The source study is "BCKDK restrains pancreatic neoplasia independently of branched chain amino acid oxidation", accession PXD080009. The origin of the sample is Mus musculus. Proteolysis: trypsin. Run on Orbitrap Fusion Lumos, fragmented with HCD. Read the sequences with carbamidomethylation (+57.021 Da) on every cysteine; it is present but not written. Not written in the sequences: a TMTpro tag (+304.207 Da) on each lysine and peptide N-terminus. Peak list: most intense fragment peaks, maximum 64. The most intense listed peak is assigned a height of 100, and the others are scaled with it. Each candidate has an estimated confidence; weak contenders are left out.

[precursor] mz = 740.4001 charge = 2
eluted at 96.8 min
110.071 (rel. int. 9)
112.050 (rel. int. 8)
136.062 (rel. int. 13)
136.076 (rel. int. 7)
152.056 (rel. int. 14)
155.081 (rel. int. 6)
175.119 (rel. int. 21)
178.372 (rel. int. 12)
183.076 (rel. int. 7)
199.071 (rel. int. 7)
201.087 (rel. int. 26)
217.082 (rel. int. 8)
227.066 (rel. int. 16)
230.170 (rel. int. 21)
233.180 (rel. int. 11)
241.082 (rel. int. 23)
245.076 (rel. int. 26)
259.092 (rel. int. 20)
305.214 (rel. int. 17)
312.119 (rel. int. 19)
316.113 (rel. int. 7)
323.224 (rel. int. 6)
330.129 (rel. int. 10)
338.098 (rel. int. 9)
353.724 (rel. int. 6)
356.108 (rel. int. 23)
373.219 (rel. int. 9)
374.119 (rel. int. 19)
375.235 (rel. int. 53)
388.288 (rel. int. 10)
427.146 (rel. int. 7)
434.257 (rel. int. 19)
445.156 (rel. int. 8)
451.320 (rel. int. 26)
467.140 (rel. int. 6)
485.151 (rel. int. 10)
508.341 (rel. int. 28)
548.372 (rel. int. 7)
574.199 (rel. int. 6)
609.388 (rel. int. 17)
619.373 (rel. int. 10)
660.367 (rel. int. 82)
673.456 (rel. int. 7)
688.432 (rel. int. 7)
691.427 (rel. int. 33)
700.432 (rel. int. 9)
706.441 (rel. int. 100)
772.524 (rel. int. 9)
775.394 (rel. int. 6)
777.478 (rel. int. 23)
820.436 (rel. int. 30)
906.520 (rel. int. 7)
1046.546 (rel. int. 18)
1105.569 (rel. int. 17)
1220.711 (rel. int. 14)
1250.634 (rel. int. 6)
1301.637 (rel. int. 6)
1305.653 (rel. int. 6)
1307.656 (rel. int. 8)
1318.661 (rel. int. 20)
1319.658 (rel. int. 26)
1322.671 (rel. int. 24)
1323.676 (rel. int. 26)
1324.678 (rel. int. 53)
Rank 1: ETGLDLGDLSR [firm]
Modified residues: only the fixed ones
Formula: C56[13C]7H107N15[15N]2O23
Calculated mass: 1478.7901 Da
Matched intensity: 23%
Bond coverage: 5 of 10
Source protein: Protein disulfide-isomerase A2 (Pdia2, D3Z6P0)
Taxon: Mus musculus
Precursor neutral mass: 1478.786 Da
Stretches of unproven order: T2-L4, L6-D8, L9-S10
Fragment assignments: y1 175.119 | tag ion 305.214 | y3 375.235 | b1 434.257 | y6 660.367 | y7 775.394 | b5 820.436 | y10 1046.546 | b8 1105.569